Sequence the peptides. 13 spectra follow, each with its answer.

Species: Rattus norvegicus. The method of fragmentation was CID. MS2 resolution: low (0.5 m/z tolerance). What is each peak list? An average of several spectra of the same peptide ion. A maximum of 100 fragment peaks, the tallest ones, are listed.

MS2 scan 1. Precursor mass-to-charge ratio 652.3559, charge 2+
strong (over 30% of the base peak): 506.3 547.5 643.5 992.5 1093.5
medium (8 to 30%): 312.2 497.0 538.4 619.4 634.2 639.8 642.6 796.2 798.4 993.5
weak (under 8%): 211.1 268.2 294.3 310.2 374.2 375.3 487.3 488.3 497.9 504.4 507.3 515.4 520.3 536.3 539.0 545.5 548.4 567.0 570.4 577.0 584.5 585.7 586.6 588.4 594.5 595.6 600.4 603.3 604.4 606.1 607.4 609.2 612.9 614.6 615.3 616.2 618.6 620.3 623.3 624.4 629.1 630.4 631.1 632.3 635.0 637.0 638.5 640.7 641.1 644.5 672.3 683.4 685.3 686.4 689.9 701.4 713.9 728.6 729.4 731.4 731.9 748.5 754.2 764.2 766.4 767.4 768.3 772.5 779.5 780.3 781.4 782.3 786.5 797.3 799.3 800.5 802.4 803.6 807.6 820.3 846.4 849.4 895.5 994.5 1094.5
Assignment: PITPEFIPSFR (0.99)
Modifications: none
Calculated monoisotopic mass: 1302.6972 Da
Protein's organism: Rattus norvegicus
Marked peaks:
992.5 y8
643.5 precursor-H2O²⁺
547.5 y9²⁺
1093.5 y9
506.3 y4
497.0 y8²⁺
993.5 y8 13C
312.2 b3
538.4 b5 or y9-H2O²⁺
798.4 b7
619.4 y5
1094.5 y9 13C
766.4 y6
507.3 y4 13C
211.1 b2
310.2 y5²⁺
685.3 b6
799.3 b7 13C
620.3 y5 13C
767.4 y6 13C
686.4 b6 13C

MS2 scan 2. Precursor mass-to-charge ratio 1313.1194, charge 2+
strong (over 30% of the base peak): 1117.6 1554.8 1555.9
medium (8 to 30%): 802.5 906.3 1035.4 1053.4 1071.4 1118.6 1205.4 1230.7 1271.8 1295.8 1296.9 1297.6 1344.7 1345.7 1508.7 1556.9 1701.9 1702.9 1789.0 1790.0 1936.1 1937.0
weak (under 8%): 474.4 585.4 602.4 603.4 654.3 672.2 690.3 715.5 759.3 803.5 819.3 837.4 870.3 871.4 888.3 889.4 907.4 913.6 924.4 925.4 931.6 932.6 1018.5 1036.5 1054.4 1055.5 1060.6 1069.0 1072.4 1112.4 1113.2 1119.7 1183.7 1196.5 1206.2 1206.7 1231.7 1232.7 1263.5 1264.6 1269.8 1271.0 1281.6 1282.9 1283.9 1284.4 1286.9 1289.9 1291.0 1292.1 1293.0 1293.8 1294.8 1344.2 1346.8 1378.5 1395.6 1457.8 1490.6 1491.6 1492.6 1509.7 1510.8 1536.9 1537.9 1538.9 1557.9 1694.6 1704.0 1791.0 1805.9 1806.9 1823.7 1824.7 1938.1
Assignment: SEGESAEFSFPLNLGEESLQGELR (0.99)
Modifications: none
Calculated monoisotopic mass: 2624.2242 Da
Protein's organism: Rattus norvegicus
Marked peaks:
1554.8 y14
1555.9 y14 13C
1117.6 y10
1701.9 y15
1789.0 y16
1053.4 b10-H2O
1702.9 y15 13C
1790.0 y16 13C
1118.6 y10 13C
1071.4 b10
1230.7 y11
1344.7 y12
802.5 y7
1936.1 y17
1937.0 y17 13C
1205.4 y22²⁺
906.3 b9-H2O
1508.7 b14
1345.7 y12 13C
931.6 y8
1231.7 y11 13C
602.4 y5
1509.7 b14 13C
1072.4 b10 13C
1281.6 b12
474.4 y4
819.3 b8-H2O
1060.6 y9
924.4 b9
837.4 b8
1491.6 b14-NH3
803.5 y7 13C
1269.8 y23²⁺
672.2 b7-H2O
932.6 y8 13C
1823.7 b17
1824.7 b17 13C
1263.5 b12-H2O
715.5 y6
1395.6 b13
913.6 y8-H2O
1806.9 b17-NH3
690.3 b7
1536.9 y14-H2O
603.4 y5 13C
1457.8 y13
1492.6 b14-NH3 13C
1805.9 b17-H2O
925.4 b9 13C

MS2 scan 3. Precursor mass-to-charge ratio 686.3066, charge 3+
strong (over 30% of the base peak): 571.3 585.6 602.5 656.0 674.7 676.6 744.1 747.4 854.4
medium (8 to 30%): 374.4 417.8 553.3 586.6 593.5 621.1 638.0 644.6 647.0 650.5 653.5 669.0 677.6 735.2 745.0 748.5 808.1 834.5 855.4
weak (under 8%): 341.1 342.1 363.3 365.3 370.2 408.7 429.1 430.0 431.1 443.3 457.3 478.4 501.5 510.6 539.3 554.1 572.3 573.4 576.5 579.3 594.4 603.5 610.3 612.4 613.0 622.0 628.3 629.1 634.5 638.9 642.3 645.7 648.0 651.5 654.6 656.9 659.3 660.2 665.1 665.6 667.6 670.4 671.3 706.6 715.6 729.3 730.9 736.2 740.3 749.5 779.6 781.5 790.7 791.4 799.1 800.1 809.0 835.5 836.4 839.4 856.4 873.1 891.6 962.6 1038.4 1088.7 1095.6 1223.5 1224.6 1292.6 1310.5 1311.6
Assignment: SPEEGAGPEPSGQSPATDSTR (0.99)
Modifications: none
Calculated monoisotopic mass: 2055.8981 Da
Protein's organism: Rattus norvegicus
Marked peaks:
602.5 y12²⁺
656.0 b14²⁺
747.4 y7
744.1 y15²⁺
854.4 b9
571.3 b6
593.5 y12-H2O²⁺
374.4 y7²⁺
647.0 b14-H2O²⁺
735.2 y15-H2O²⁺ or y15-NH3²⁺
834.5 y8
748.5 y7 13C
808.1 y17²⁺
855.4 b9 13C
553.3 b6-H2O
417.8 y8²⁺
650.5 y6
572.3 b6 13C
579.3 y5
1223.5 b13
835.5 y8 13C
1310.5 b14
443.3 b4
628.3 b7
1038.4 b11
478.4 y4
363.3 y3
1311.6 b14 13C
1224.6 b13 13C
651.5 y6 13C
962.6 y9
610.3 b7-H2O
1095.6 b12

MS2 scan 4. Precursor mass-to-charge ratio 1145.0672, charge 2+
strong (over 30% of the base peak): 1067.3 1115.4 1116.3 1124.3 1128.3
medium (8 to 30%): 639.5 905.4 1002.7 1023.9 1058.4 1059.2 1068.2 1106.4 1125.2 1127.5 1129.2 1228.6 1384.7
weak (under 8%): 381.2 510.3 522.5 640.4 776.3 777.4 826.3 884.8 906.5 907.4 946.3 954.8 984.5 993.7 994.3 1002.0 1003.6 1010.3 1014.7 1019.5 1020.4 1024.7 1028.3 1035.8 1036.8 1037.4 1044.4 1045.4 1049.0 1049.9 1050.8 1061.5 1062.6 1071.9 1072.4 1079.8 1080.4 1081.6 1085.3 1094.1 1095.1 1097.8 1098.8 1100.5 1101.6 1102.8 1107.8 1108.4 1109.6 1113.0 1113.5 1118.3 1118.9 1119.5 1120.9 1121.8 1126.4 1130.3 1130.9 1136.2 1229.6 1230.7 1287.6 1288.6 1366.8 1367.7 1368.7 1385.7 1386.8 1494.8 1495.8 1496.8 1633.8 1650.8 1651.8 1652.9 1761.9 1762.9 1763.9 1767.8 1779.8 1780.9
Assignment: SRHEEHERPEFVAYPHLR (0.99)
Modifications: none
Calculated monoisotopic mass: 2288.1199 Da
Protein's organism: Rattus norvegicus
Marked peaks:
1058.4 b17²⁺
905.4 b7
1023.9 y16²⁺
1002.7 y8
639.5 b5
1228.6 y10
1384.7 y11
1136.2 precursor-H2O²⁺
1385.7 y11 13C
1650.8 y13
1651.8 y13 13C
1287.6 b10
1229.6 y10 13C
906.5 b7 13C
1044.4 b8-NH3
510.3 b4
776.3 b6
1003.6 y8 13C
1113.5 y9-H2O
1779.8 y14
1761.9 y14-H2O
1495.8 y12-H2O
1061.5 b8
1367.7 y11-NH3
1780.9 y14 13C
1288.6 b10 13C
640.4 b5 13C
522.5 y4
1101.6 y17²⁺
1062.6 b8 13C
777.4 b6 13C
1368.7 y11-NH3 13C
1045.4 b8-NH3 13C

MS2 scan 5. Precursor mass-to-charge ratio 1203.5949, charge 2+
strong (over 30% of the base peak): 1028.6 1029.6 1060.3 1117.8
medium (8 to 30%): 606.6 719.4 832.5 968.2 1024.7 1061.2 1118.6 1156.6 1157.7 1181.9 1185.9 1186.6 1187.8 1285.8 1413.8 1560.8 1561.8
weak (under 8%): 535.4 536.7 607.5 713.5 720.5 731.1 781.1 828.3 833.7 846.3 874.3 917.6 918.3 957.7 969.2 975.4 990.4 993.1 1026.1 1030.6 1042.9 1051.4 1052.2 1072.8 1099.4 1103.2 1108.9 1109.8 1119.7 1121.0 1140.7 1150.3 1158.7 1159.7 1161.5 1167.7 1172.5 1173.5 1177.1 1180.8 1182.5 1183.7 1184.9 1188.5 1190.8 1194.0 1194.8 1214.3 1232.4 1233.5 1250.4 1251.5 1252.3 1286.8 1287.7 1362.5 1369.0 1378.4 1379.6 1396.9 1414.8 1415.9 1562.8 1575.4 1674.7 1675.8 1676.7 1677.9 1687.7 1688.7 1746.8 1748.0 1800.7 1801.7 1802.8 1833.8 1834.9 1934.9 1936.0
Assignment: TSGAMTTPQMDEKPVIIASC[Carbamidomethyl]LR (0.90)
Modifications: carbamidomethylation on C20
Calculated monoisotopic mass: 2405.1753 Da
Marked peaks:
1060.3 b20²⁺
1028.6 y9
1029.6 y9 13C
1156.6 y10
1157.7 y10 13C
719.4 y6
1285.8 y11
606.6 y5
832.5 y7
1250.4 b12
1286.8 y11 13C
1800.7 b17
1232.4 b12-H2O
720.5 y6 13C
535.4 y4
1251.5 b12 13C
1687.7 b16
1801.7 b17 13C
1688.7 b16 13C
607.5 y5 13C

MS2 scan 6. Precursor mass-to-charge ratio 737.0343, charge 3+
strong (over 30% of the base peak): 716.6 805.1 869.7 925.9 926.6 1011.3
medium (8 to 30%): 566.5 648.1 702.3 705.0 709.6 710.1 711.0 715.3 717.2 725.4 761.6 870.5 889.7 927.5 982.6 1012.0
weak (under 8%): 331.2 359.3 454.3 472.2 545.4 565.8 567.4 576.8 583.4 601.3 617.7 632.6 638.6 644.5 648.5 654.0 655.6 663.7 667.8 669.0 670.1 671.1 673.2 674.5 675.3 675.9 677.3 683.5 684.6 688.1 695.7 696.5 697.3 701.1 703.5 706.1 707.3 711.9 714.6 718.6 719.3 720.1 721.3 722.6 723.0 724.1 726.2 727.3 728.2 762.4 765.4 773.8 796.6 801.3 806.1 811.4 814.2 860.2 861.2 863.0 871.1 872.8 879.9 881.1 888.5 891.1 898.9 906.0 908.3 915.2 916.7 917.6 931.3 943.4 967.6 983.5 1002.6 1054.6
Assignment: TSGILESINYPNPYDKNQR (0.99)
Modifications: none
Calculated monoisotopic mass: 2208.0811 Da
Protein's organism: Rattus norvegicus
Marked peaks:
925.9 y15²⁺
1011.3 y17²⁺
869.7 y14²⁺
805.1 y13²⁺
705.0 y11²⁺
566.5 y9²⁺
648.1 y10²⁺
761.6 y12²⁺
982.6 y16²⁺
359.3 b4
472.2 b5
545.4 y4
601.3 b6

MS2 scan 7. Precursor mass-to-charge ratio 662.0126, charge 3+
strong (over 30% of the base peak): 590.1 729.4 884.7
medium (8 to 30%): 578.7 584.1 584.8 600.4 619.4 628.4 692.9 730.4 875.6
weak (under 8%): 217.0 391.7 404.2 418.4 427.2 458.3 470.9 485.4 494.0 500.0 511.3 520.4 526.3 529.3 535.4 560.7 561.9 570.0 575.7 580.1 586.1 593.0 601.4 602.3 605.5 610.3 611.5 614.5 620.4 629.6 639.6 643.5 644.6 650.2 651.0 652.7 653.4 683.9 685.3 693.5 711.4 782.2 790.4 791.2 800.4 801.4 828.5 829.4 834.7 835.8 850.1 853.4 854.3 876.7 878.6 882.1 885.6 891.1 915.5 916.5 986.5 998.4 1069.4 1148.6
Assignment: TDPSGKVDPTASVEPVSLGK (0.99)
Modifications: none
Calculated monoisotopic mass: 1983.0161 Da
Marked peaks:
590.1 y18³⁺
884.7 y18²⁺
729.4 y7
584.1 y12-H2O²⁺ or y18-H2O³⁺
619.4 b13-H2O²⁺
628.4 b13²⁺ or y19³⁺
600.4 y6
692.9 b14²⁺
875.6 y18-H2O²⁺
578.7 b12²⁺
730.4 y7 13C
915.5 y9
593.0 y12²⁺
828.5 y8
601.4 y6 13C
526.3 b11-H2O²⁺
891.1 b18²⁺
683.9 b14-H2O²⁺
217.0 b2
800.4 b8
916.5 y9 13C
711.4 y7-H2O
586.1 b6
829.4 y8 13C
801.4 b8 13C

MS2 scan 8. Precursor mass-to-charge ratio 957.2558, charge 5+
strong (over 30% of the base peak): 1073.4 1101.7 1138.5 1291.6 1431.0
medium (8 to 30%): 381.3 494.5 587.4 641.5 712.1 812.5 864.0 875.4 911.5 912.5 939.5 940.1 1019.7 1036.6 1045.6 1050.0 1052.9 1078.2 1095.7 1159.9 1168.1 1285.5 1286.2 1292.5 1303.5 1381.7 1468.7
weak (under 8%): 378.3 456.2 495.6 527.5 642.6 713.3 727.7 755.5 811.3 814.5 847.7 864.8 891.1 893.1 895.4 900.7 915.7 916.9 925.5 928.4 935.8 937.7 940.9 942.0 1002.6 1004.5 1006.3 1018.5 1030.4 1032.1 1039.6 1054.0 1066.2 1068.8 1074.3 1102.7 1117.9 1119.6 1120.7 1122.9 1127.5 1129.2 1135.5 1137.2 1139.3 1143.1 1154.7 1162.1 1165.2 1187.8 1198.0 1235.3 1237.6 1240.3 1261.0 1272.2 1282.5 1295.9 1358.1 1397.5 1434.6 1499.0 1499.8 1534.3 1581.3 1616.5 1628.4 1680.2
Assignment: VM[Oxidation]VLQPAGVPGQYTYNSPHWGSFHSLSVVETDYDEYAFLFSK (0.98)
Modifications: oxidation on M2
Calculated monoisotopic mass: 4781.2424 Da
Protein's organism: Rattus norvegicus
Marked peaks:
1291.6 y33³⁺
1101.7 y9-H2O
911.5 b9
641.5 y5
1303.5 b35³⁺
1381.7 b37³⁺
812.5 b8
912.5 b9 13C
1052.9 b29³⁺
1095.7 b30³⁺
875.4 y7
494.5 y4
381.3 y3
864.0 y14²⁺
587.4 b5
1019.7 b28³⁺ or b19-H2O²⁺
1119.6 y9
642.6 y5 13C
1102.7 y9-H2O 13C
1004.5 y8
1120.7 y9 13C
495.6 y4 13C
755.5 b7

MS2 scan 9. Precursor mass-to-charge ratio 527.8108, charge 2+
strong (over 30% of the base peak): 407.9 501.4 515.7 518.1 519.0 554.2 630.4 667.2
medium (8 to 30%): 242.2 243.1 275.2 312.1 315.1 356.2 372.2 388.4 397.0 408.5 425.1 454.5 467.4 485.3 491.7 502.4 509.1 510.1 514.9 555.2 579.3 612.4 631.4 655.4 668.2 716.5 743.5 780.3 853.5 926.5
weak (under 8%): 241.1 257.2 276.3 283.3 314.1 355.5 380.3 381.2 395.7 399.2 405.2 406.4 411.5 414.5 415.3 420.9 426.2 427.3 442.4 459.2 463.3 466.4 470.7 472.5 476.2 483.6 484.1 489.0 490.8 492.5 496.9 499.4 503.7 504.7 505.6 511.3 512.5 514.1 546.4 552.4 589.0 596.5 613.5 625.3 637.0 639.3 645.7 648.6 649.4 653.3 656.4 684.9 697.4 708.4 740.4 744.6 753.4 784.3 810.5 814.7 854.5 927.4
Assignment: Q[Gln->pyro-Glu]EALELIKK (0.99)
Modifications: cyclisation to pyroglutamate on Q1
Calculated monoisotopic mass: 1053.6070 Da
Protein's organism: Rattus norvegicus
Marked peaks:
630.4 y5
501.4 y4
667.2 b6
554.2 b5
407.9 y7²⁺
425.1 b4
372.2 y6²⁺
631.4 y5 13C
312.1 b3
388.4 y3
612.4 y5-H2O
275.2 y2
502.4 y4 13C
743.5 y6
926.5 y8-NH3
780.3 b7
668.2 b6 13C
555.2 b5 13C
257.2 y2-H2O
613.5 y5-H2O 13C
927.4 y8-NH3 13C
241.1 b2
649.4 b6-H2O
426.2 b4 13C
744.6 y6 13C

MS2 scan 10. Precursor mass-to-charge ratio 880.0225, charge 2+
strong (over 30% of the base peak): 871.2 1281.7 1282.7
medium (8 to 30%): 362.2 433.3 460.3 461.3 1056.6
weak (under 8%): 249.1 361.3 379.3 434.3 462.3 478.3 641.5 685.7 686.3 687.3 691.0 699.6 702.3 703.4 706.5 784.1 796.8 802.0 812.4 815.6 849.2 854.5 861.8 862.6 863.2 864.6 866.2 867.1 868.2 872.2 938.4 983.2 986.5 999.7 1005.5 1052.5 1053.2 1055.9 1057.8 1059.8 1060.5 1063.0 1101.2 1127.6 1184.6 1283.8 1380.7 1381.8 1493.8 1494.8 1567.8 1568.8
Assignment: QHLVPGAPFLLQALVR (0.99)
Modifications: none
Calculated monoisotopic mass: 1758.0305 Da
Protein's organism: Rattus norvegicus
Marked peaks:
1281.7 y12
871.2 precursor-H2O²⁺
1282.7 y12 13C
461.3 b4-NH3
1056.6 y9
362.2 b3-NH3
460.3 b4-H2O
1380.7 y13
478.3 b4
1493.8 y14
686.3 b7-NH3
361.3 b3-H2O
462.3 b4-NH3 13C
1494.8 y14 13C
379.3 b3
1381.8 y13 13C
641.5 y12²⁺
687.3 b7-NH3 13C

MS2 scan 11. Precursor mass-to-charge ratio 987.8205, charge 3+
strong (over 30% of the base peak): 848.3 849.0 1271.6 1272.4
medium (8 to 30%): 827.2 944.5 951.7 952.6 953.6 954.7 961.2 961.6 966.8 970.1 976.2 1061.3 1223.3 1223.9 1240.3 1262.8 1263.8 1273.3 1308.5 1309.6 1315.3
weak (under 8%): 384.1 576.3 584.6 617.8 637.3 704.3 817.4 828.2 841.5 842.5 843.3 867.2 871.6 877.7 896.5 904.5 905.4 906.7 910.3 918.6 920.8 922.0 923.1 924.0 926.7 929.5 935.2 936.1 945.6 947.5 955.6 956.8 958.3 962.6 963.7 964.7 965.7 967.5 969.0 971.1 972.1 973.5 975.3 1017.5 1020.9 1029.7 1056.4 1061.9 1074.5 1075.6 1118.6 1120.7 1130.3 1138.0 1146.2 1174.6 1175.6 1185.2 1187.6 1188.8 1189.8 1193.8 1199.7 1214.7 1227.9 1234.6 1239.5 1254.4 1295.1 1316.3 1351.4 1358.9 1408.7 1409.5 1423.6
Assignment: TGSSSPPGGLSKPGSQLDSM[Oxidation]LGSLQSDLNK (0.99)
Modifications: oxidation on M20
Calculated monoisotopic mass: 2960.4397 Da
Protein's organism: Rattus norvegicus
Marked peaks:
1271.6 y25²⁺
848.3 y25³⁺
953.6 y18²⁺
961.2 y9
1223.3 y24²⁺
1262.8 y25-H2O²⁺
1315.3 y26²⁺
1308.5 y12
827.2 b18²⁺
1061.3 y20²⁺
1309.6 y12 13C
944.5 b20²⁺ or y18-H2O²⁺
1074.5 y10
1174.6 y23²⁺
576.3 y5
904.5 y8
817.4 y7
1075.6 y10 13C
1423.6 y13
1017.5 y19²⁺

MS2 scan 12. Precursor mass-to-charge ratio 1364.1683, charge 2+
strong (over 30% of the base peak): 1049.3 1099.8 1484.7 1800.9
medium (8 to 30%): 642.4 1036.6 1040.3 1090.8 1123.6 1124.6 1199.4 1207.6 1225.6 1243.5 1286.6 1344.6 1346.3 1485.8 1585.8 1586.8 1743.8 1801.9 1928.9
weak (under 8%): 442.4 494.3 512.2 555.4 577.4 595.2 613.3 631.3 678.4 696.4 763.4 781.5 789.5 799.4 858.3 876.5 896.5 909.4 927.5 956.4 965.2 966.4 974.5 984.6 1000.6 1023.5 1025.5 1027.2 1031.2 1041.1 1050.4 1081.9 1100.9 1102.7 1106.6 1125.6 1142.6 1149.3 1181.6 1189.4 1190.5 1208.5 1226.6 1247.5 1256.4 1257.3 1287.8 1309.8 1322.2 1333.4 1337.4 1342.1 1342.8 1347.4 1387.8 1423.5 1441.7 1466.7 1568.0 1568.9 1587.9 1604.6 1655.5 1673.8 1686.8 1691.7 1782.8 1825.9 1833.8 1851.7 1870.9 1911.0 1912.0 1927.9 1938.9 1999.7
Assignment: SELTVTPAQGGTTPTYSC[Carbamidomethyl]SFSLGLPR (0.99)
Modifications: carbamidomethylation on C18
Calculated monoisotopic mass: 2726.3221 Da
Protein's organism: Rattus norvegicus
Marked peaks:
1484.7 y13
1049.3 y20²⁺
1099.8 y21²⁺
1800.9 y17
1123.6 y10
1585.8 y14
1485.8 y13 13C
1225.6 b13-H2O
1743.8 y16
1243.5 b13
1090.8 y21-H2O²⁺
1801.9 y17 13C
1199.4 y23²⁺
642.4 y6
1286.6 y11
1036.6 y9
1928.9 y18
1686.8 y15
876.5 y8
613.3 b6-H2O
442.4 y4
909.4 b9-H2O
1142.6 b12
789.5 y7
555.4 y5
1149.3 y22²⁺
1912.0 y18-NH3
1466.7 y13-H2O
512.2 b5-H2O
1782.8 y17-H2O
1673.8 b17-H2O
1691.7 b17
631.3 b6
927.5 b9
1441.7 b15
1938.9 b19

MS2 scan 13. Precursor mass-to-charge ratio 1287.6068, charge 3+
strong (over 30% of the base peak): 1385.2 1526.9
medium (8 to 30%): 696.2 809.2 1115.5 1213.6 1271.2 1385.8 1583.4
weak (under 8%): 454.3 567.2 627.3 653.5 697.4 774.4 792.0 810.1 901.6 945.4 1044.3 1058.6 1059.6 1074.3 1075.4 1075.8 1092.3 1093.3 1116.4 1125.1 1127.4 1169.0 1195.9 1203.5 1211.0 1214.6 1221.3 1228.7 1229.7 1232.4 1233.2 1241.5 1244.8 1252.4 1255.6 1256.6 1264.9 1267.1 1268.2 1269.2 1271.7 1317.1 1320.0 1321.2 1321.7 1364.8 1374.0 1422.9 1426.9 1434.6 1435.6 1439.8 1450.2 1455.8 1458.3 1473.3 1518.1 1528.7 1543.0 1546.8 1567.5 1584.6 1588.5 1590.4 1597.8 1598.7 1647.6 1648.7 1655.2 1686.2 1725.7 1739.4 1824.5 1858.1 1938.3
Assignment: Q[Gln->pyro-Glu]VQDLELPSVEVDPC[Carbamidomethyl]GDAQAAAEGAVLGLYEYDDLK (0.90)
Modifications: cyclisation to pyroglutamate on Q1 and carbamidomethylation on C15
Calculated monoisotopic mass: 3859.7986 Da
Protein's organism: Rattus norvegicus
Marked peaks:
1526.9 y29²⁺
1385.2 y26²⁺
809.2 b7
1583.4 y30²⁺
1271.2 y24²⁺
696.2 b6
1115.5 y9
1213.6 y23²⁺
567.2 b5
945.4 y7
1228.7 y10
810.1 b7 13C
1058.6 y8
1858.1 b35²⁺
1116.4 y9 13C
1647.6 y31²⁺
454.3 b4
1455.8 y13
1364.8 b27-H2O²⁺
1229.7 y10 13C
1059.6 y8 13C